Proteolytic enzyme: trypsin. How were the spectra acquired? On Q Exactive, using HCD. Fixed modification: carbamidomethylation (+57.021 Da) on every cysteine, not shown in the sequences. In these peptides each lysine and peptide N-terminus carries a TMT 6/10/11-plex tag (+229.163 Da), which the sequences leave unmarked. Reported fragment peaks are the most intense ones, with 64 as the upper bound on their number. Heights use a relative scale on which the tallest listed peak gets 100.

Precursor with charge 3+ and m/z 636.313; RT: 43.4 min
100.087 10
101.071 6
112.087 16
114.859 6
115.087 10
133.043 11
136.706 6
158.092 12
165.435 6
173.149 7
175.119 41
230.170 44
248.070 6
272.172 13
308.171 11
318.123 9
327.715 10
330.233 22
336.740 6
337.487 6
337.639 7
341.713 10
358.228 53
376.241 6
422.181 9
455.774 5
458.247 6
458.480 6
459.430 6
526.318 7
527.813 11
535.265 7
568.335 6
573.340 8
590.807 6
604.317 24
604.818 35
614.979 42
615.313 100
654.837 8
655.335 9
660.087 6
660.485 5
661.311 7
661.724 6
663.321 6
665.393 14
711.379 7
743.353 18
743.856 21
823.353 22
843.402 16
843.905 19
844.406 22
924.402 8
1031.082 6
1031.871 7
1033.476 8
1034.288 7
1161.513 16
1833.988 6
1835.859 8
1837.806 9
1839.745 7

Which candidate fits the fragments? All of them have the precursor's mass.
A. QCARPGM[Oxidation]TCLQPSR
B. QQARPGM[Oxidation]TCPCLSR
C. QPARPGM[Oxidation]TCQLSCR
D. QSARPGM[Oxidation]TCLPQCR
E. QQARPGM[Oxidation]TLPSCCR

Candidate C. Matching the b and y ions to the spectrum gives 2 for A, 3 for B, 9 for C, 2 for D and 2 for E.

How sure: 98%
Ions assigned: 101.07 immonium Q, 112.09 immonium R-NH3, 133.04 immonium C(cam), 158.09 y1-NH3, 175.12 y1, 230.17 whole tag, 318.12 y2-NH3, 330.23 a1, 341.71 b4^2+, 358.23 b1, 422.18 y3, 526.32 b3, 535.27 y4, 614.98 p-CH4SO^3+, 663.32 y5, 665.39 b4-NH3, 823.35 y6, 924.40 y7, 1161.51 y10-CH4SO